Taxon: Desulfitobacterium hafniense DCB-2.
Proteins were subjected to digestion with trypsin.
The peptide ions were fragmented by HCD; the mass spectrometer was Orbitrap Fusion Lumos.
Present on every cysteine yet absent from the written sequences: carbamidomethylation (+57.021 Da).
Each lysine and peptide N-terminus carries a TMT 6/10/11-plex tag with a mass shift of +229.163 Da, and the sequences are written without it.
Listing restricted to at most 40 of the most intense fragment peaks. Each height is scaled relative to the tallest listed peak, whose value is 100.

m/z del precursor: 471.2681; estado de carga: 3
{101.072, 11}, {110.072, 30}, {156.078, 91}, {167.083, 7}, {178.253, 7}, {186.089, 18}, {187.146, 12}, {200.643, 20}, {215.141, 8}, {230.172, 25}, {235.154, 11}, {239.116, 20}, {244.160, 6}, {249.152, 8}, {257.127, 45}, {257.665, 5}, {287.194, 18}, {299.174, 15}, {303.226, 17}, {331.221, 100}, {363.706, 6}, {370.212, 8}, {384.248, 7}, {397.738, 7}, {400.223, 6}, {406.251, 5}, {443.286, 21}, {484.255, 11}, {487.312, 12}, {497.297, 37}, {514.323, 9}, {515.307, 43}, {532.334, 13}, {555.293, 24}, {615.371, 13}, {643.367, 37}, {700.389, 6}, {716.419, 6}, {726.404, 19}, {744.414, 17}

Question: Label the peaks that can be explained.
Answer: 156.08: y1, 257.13: y2, 370.21: y3, 484.26: y4, 555.29: y5, 331.22: b1, 515.31: b3, 643.37: b4, 744.41: b5, 239.12: y2-H2O, 497.30: b3-H2O, 726.40: b5-H2O, 303.23: a1, 487.31: a3, 615.37: a4, 716.42: a5, 186.09: AN internal, 187.15: TL-CO internal, 215.14: TL internal, 299.17: LAN internal, 400.22: TLAN internal, 101.07: imm. Q, 110.07: imm. H, 230.17: tag ion

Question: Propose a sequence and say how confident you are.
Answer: TPSQTLANLTH
ID confidence: very high

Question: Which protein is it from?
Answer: CO dehydrogenase/acetyl-CoA synthase delta subunit, TIM barrel (Dhaf_2796, B8FXA1), residues 234 to 244.

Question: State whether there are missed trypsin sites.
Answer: Missed cleavages: none.